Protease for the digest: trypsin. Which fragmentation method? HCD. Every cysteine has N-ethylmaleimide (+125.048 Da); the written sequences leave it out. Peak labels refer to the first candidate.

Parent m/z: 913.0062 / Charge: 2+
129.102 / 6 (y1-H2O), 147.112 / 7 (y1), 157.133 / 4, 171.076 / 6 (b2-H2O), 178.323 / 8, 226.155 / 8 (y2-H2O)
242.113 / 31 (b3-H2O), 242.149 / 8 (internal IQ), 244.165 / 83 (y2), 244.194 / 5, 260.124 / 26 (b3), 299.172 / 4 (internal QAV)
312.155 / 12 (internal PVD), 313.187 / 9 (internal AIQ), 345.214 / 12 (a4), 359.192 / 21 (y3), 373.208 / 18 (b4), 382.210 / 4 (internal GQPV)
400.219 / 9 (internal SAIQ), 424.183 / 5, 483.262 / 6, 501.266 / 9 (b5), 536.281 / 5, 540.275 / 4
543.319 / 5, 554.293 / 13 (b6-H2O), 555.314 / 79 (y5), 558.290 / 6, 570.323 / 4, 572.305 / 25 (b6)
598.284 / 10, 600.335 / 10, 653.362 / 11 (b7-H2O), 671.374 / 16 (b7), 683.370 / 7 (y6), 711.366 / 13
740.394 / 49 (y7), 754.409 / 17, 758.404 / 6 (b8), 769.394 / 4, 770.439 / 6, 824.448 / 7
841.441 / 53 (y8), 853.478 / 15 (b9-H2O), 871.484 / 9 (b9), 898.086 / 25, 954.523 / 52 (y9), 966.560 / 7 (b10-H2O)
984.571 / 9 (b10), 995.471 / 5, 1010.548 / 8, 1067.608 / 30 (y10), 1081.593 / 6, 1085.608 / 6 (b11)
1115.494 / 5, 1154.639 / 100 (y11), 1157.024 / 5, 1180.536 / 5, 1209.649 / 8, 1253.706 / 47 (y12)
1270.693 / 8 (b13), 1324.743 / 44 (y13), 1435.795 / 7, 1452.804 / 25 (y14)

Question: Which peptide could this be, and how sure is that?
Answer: TSAIQAVSLLTGQPVDPK
Certainty: very high
Could also be: n/a